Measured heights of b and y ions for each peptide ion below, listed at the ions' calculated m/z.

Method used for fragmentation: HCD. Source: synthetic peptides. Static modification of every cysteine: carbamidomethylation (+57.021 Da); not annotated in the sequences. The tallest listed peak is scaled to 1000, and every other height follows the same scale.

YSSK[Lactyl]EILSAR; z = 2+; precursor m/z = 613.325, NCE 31
• 175.119 → 464 = y1;
• 246.156 → 142 = y2;
• 251.103 → 271 = b2;
• 333.188 → 483 = y3;
• 338.135 → 22 = b3;
• 444.761 → 82 = y7^2;
• 446.272 → 519 = y4;
• 488.277 → 95 = y8^2;
• 490.750 → 18 = b8^2;
• 531.793 → 181 = y9^2;
• 538.251 → 63 = b4;
• 559.356 → 534 = y5;
• 667.293 → 61 = b5;
• 688.399 → 1000 = y6;
• 780.377 → 30 = b6;
• 888.515 → 335 = y7;
• 893.461 → 23 = b7;
• 975.547 → 794 = y8;
• 980.494 → 14 = b8;
• 1062.579 → 451 = y9

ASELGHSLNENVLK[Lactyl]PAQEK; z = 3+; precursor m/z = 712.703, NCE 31
• 147.113 → 109 = y1;
• 159.076 → 117 = b2;
• 276.155 → 33 = y2;
• 286.656 → 21 = y5^2;
• 288.119 → 54 = b3;
• 386.714 → 33 = y6^2;
• 398.203 → 48 = b8^2;
• 401.203 → 38 = b4;
• 404.214 → 45 = y3;
• 475.251 → 122 = y4;
• 519.746 → 67 = b10^2;
• 572.304 → 1000 = y5;
• 576.768 → 143 = b11^2;
• 595.283 → 91 = b6;
• 626.302 → 177 = b12^2;
• 772.420 → 445 = y6;
• 868.452 → 79 = y15^2;
• 885.504 → 387 = y7;
• 909.442 → 154 = b9;
• 924.994 → 10 = y16^2;
• 984.572 → 82 = y8;
• 1038.485 → 119 = b10;
• 1152.528 → 168 = b11;
• 1251.596 → 61 = b12;
• 1341.701 → 5 = y11;
• 1364.680 → 50 = b13;
• 1564.797 → 5 = b14

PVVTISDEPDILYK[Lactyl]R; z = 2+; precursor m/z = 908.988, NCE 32
• 175.119 → 248 = y1;
• 197.128 → 1000 = b2;
• 296.197 → 453 = b3;
• 375.235 → 80 = y2;
• 397.245 → 299 = b4;
• 488.777 → 13 = y7^2;
• 510.329 → 30 = b5;
• 538.298 → 49 = y3;
• 553.298 → 39 = y8^2;
• 597.361 → 28 = b6;
• 651.382 → 61 = y4;
• 654.328 → 14 = y10^2;
• 712.388 → 13 = b7;
• 764.466 → 201 = y5;
• 841.430 → 28 = b8;
• 860.462 → 4 = y14^2;
• 938.483 → 2 = b9;
• 976.546 → 287 = y7;
• 1105.589 → 107 = y8;
• 1220.616 → 94 = y9;
• 1279.678 → 2 = b12;
• 1307.648 → 492 = y10;
• 1420.732 → 135 = y11;
• 1442.741 → 6 = b13;
• 1521.780 → 170 = y12;
• 1620.848 → 122 = y13

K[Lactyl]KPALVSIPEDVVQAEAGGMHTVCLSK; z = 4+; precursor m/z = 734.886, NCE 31
• 147.113 → 1000 = y1;
• 204.136 → 216 = b5^3;
• 234.145 → 508 = y2;
• 249.158 → 66 = b4^2;
• 329.218 → 168 = b2;
• 347.229 → 258 = y3;
• 355.234 → 347 = b6^2;
• 398.750 → 222 = b7^2;
• 497.308 → 74 = b4;
• 545.263 → 440 = y10^2;
• 610.392 → 575 = b5;
• 644.305 → 145 = y18^3;
• 675.387 → 116 = b12^2;
• 680.821 → 147 = y13^2;
• 709.461 → 169 = b6;
• 776.384 → 185 = y22^3;
• 796.493 → 610 = b7;
• 909.577 → 856 = b8;
• 965.953 → 248 = y18^2;
• 981.531 → 391 = b19^2;
• 1032.496 → 31 = y9;
• 1089.518 → 572 = y10;
• 1160.555 → 60 = y11;
• 1164.072 → 122 = y22^2;
• 1215.639 → 278 = b23^2;
• 1250.699 → 48 = b11

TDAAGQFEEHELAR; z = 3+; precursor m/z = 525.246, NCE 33
• 175.119 → 1000 = y1;
• 217.082 → 138 = b2;
• 246.156 → 36 = y2;
• 288.119 → 44 = b3;
• 515.751 → 185 = y8^2;
• 544.236 → 103 = b6;
• 608.291 → 74 = y10^2;
• 625.342 → 68 = y5;
• 643.810 → 51 = y11^2;
• 700.310 → 68 = b13^2;
• 754.384 → 39 = y6;
• 883.427 → 85 = y7;
• 1030.495 → 97 = y8

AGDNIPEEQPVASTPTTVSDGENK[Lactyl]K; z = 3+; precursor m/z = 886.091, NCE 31
• 129.066 → 137 = b2;
• 147.113 → 738 = y1;
• 244.093 → 107 = b3;
• 347.229 → 77 = y2;
• 358.136 → 262 = b4;
• 425.201 → 169 = y7^2;
• 461.272 → 19 = y3;
• 471.220 → 1000 = b5;
• 568.273 → 92 = b6;
• 590.314 → 72 = y4;
• 624.309 → 247 = y11^2;
• 647.336 → 330 = y5;
• 674.833 → 64 = y12^2;
• 718.349 → 35 = y13^2;
• 826.358 → 77 = b8;
• 849.395 → 392 = y7;
• 948.463 → 186 = y8;
• 954.416 → 159 = b9;
• 1049.511 → 489 = y9;
• 1051.469 → 49 = b10;
• 1150.537 → 214 = b11;
• 1150.559 → 214 = y10;
• 1221.575 → 107 = b12;
• 1247.611 → 220 = y11;
• 1255.580 → 35 = b24^2;
• 1308.607 → 13 = b13;
• 1348.659 → 83 = y12

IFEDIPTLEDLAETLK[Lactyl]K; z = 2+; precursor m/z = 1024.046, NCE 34
• 147.113 → 50 = y1;
• 261.160 → 588 = b2;
• 347.229 → 244 = y2;
• 390.202 → 158 = b3;
• 460.313 → 69 = y3;
• 505.229 → 647 = b4;
• 561.361 → 204 = y4;
• 618.313 → 30 = b5;
• 690.403 → 163 = y5;
• 715.393 → 49 = y12^2;
• 761.440 → 136 = y6;
• 874.524 → 145 = y7;
• 989.551 → 122 = y8;
• 1118.594 → 138 = y9;
• 1231.678 → 95 = y10;
• 1332.726 → 115 = y11;
• 1429.778 → 1000 = y12;
• 1542.863 → 47 = y13

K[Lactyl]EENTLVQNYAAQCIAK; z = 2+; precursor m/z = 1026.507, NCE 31
• 147.113 → 487 = y1;
• 218.150 → 187 = y2;
• 330.166 → 779 = b2;
• 331.234 → 183 = y3;
• 459.209 → 370 = b3;
• 573.251 → 468 = b4;
• 646.312 → 78 = b10^2;
• 674.299 → 1000 = b5;
• 787.383 → 768 = b6;
• 886.452 → 60 = b7;
• 1014.510 → 54 = b8;
• 1038.504 → 200 = y9;
• 1834.864 → 52 = b15

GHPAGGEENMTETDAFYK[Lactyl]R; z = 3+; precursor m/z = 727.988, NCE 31
• 175.119 → 695 = y1;
• 195.088 → 932 = b2;
• 239.114 → 6 = b6^2;
• 269.653 → 15 = y3^2;
• 292.140 → 52 = b3;
• 363.178 → 90 = b4;
• 368.156 → 73 = b8^2;
• 375.235 → 385 = y2;
• 378.706 → 28 = y5^2;
• 420.199 → 41 = b5;
• 425.178 → 109 = b9^2;
• 477.220 → 83 = b6;
• 486.743 → 9 = y7^2;
• 490.698 → 65 = b10^2;
• 538.298 → 679 = y3;
• 541.222 → 257 = b11^2;
• 551.264 → 14 = y8^2;
• 605.743 → 25 = b12^2;
• 606.263 → 203 = b7;
• 667.308 → 54 = y10^2;
• 685.367 → 933 = y4;
• 713.781 → 15 = b14^2;
• 735.306 → 194 = b8;
• 749.299 → 19 = b15^2;
• 756.404 → 765 = y5;
• 849.349 → 589 = b9;
• 871.431 → 463 = y6;
• 972.479 → 1000 = y7;
• 980.389 → 202 = b10;
• 1004.423 → 8 = b18^2;
• 1081.437 → 83 = b11;
• 1101.521 → 548 = y8;
• 1202.569 → 269 = y9;
• 1210.479 → 52 = b12;
• 1333.609 → 23 = y10;
• 1447.652 → 6 = y11;
• 1497.591 → 15 = b15;
• 1807.723 → 5 = b17

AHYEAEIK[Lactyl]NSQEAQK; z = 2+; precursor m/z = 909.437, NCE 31
• 147.113 → 134 = y1;
• 209.103 → 1000 = b2;
• 275.171 → 44 = y2;
• 346.208 → 105 = y3;
• 372.167 → 365 = b3;
• 475.251 → 35 = y4;
• 501.209 → 239 = b4;
• 507.748 → 10 = b8^2;
• 559.296 → 5 = y9^2;
• 572.246 → 79 = b5;
• 603.310 → 52 = y5;
• 608.286 → 39 = b10^2;
• 672.315 → 29 = b11^2;
• 690.342 → 132 = y6;
• 701.289 → 115 = b6;
• 736.836 → 5 = b12^2;
• 804.385 → 101 = y7;
• 805.389 → 27 = y13^2;
• 814.373 → 133 = b7;
• 873.918 → 29 = y14^2;
• 1004.501 → 156 = y8;
• 1014.489 → 48 = b8;
• 1117.585 → 102 = y9;
• 1128.532 → 27 = b9;
• 1215.564 → 11 = b10;
• 1246.627 → 130 = y10;
• 1317.664 → 168 = y11;
• 1343.623 → 4 = b11;
• 1446.707 → 148 = y12;
• 1472.665 → 31 = b12;
• 1543.702 → 13 = b13;
• 1609.770 → 170 = y13;
• 1671.761 → 3 = b14

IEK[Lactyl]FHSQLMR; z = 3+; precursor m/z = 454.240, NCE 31
• 175.119 → 1000 = y1;
• 243.134 → 86 = b2;
• 306.159 → 60 = y2;
• 364.192 → 59 = b5^2;
• 386.200 → 92 = y6^2;
• 419.243 → 45 = y3;
• 459.734 → 57 = y7^2;
• 547.302 → 57 = y4;
• 559.792 → 363 = y8^2;
• 590.318 → 70 = b4;
• 624.314 → 326 = y9^2;
• 634.334 → 376 = y5;
• 771.393 → 265 = y6;
• 814.409 → 5 = b6;
• 918.461 → 258 = y7

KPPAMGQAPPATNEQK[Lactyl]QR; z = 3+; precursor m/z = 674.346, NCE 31
• 175.119 → 624 = y1;
• 226.155 → 196 = b2;
• 291.657 → 75 = b6^2;
• 303.178 → 89 = y2;
• 355.686 → 59 = b7^2;
• 439.731 → 83 = b9^2;
• 525.285 → 39 = b5;
• 572.291 → 42 = y9^2;
• 620.818 → 847 = y10^2;
• 631.352 → 447 = y4;
• 656.336 → 1000 = y11^2;
• 710.365 → 175 = b7;
• 720.365 → 51 = y12^2;
• 760.395 → 109 = y5;
• 781.403 → 635 = b8;
• 814.396 → 32 = y14^2;
• 874.438 → 147 = y6;
• 878.455 → 34 = b9;
• 975.485 → 126 = y7;
• 975.508 → 126 = b10;
• 1046.522 → 109 = y8;
• 1143.575 → 97 = y9;
• 1240.628 → 67 = y10

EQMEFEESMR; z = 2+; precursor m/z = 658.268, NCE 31
• 175.119 → 225 = y1;
• 258.108 → 499 = b2;
• 306.159 → 228 = y2;
• 389.149 → 63 = b3;
• 393.191 → 454 = y3;
• 399.676 → 12 = y6^2;
• 464.197 → 9 = y7^2;
• 522.234 → 463 = y4;
• 529.718 → 19 = y8^2;
• 651.277 → 547 = y5;
• 798.345 → 1000 = y6;
• 927.388 → 693 = y7;
• 1058.428 → 918 = y8;
• 1186.487 → 9 = y9